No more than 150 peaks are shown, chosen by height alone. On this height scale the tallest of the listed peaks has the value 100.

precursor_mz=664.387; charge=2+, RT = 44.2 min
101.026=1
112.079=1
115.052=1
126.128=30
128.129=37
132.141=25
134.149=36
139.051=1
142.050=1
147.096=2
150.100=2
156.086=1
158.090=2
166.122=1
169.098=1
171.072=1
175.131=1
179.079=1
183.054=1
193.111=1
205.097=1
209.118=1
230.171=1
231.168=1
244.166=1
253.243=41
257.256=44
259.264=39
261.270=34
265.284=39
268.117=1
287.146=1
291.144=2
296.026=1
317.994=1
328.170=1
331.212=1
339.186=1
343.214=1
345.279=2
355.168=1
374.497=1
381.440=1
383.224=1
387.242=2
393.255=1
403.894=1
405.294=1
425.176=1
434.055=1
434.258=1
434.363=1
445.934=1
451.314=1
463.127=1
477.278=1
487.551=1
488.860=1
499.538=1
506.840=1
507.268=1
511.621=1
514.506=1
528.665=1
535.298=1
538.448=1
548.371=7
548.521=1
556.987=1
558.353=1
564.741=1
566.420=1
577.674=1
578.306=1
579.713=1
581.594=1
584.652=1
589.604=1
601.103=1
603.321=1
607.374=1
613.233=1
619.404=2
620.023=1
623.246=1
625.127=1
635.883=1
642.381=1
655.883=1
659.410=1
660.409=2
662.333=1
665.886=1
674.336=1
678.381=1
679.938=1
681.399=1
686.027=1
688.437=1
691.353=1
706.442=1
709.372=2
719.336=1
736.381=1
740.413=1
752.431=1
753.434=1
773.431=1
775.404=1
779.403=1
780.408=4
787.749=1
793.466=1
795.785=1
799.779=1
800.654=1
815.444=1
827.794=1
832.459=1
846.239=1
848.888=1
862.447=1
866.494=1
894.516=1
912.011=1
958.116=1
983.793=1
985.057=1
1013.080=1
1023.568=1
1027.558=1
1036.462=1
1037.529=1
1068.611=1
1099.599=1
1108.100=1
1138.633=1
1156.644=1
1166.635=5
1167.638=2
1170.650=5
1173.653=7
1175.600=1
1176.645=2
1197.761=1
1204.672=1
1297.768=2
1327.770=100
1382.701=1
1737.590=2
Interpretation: [TMTpro]-ETSSAPK[TMTpro]
Estimated confidence: high
Theoretical neutral mass: 1326.7640 Da
Intensity explained: 45%
Bonds covered: 6 of 6
Precursor neutral mass: 1326.759 Da
Stretches of unproven order: none
Ion assignments:
* 126.128 = tag reporter
* 128.129 = tag reporter
* 132.141 = tag reporter
* 134.149 = tag reporter
* 434.258 = b1
* 451.314 = y1
* 535.298 = b2
* 548.371 = y2
* 619.404 = y3
* 655.883 = prec-17^2
* 688.437 = y4-18
* 691.353 = b4-18
* 706.442 = y4
* 709.372 = b4
* 780.408 = b5
* 793.466 = y5
* 894.516 = y6
* 1327.770 = prec

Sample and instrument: Organism(s): Cricetulus griseus. Recorded for this sample: run type: fraction series; strain: CHO-K1 GS; material: cells; extract: tryptic peptides, high pH reversed-phase fraction; fraction: fraction 2. The enzyme used for digestion was trypsin. Acquisition instrument: timsTOF Pro.